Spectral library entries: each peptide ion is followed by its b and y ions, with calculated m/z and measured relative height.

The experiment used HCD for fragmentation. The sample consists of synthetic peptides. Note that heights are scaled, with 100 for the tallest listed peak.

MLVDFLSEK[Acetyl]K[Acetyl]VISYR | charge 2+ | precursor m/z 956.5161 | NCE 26
175.119 9 y1
245.132 30 b2
338.182 12 y2
344.200 6 b3
425.214 65 y3
459.227 13 b4
538.298 34 y4
597.330 2 y9++
606.296 14 b5
637.367 22 y5
719.380 10 b6
727.406 2 y11++
806.412 4 b7
807.472 22 y6
834.454 2 y13++
935.454 4 b8
977.578 25 y7
1105.560 5 b9
1106.620 26 y8
1193.652 100 y9
1275.665 9 b10
1306.737 37 y10
1374.734 9 b11
1453.805 15 y11
1487.818 3 b12
1568.832 24 y12
1667.900 8 y13

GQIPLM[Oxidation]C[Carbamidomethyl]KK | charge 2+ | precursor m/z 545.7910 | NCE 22
147.113 3 y1
186.087 75 b2
299.171 30 b3
396.709 21 y6++
435.238 1 y3
453.251 21 y7++
517.280 2 y8++
582.274 1 y4
695.358 2 y5
792.411 100 y6
905.495 11 y7
944.469 1 b8

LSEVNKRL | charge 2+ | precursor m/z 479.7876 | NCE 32
132.102 4 y1
201.123 20 b2
288.203 6 y2
315.208 8 y5++
330.166 7 b3
379.730 17 y6++
414.240 10 b7++
416.298 9 y3
423.246 100 y7++
530.341 42 y4
629.409 53 y5
758.452 63 y6
827.473 7 b7
845.484 87 y7

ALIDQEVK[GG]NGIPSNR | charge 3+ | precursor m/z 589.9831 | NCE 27
175.119 1 y1
185.128 13 b2
237.127 10 y4++
298.213 3 b3
376.194 3 y3
413.239 2 b4
473.247 100 y4
500.270 3 y8++
541.298 2 b5
549.804 2 y9++
586.331 2 y5
643.352 8 y6
670.341 4 b6
678.355 1 y11++
735.868 7 y12++
757.395 9 y7
769.409 4 b7
792.410 8 y13++
999.533 5 y8
1182.611 3 b10

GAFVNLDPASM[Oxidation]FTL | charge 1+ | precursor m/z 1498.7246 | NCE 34
233.150 11 y2
276.134 100 b3
375.203 25 b4
380.218 13 y3
489.246 10 b5
527.253 13 y4
602.330 22 b6
614.285 10 y5
685.323 2 y6
717.357 8 b7
782.375 73 y7
814.409 2 b8
885.446 5 b9
897.402 3 y8
972.479 4 b10

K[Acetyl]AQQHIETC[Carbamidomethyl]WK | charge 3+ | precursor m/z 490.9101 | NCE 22
147.113 8 y1
242.150 27 b2
318.167 38 b5++
333.192 4 y2
370.208 8 b3
374.709 23 b6++
418.702 11 y6++
439.230 14 b7++
487.232 22 y7++
489.754 2 b8++
493.223 4 y3
498.267 9 b4
551.261 13 y8++
569.769 3 b9++
594.270 17 y4
615.290 75 y9++
635.326 23 b5
650.809 100 y10++
723.313 46 y5
836.397 19 y6
973.456 3 y7
978.500 2 b8
1138.531 2 b9

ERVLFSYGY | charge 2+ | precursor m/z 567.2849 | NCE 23
182.081 54 y1
239.103 93 y2
286.151 3 b2
366.706 1 b6++
385.219 3 b3
402.166 20 y3
448.237 3 b7++
476.748 11 b8++
489.198 12 y4
498.303 17 b4
636.266 8 y5
645.372 31 b5
732.404 38 b6
749.350 1 y6
848.419 2 y7
895.467 100 b7
952.489 74 b8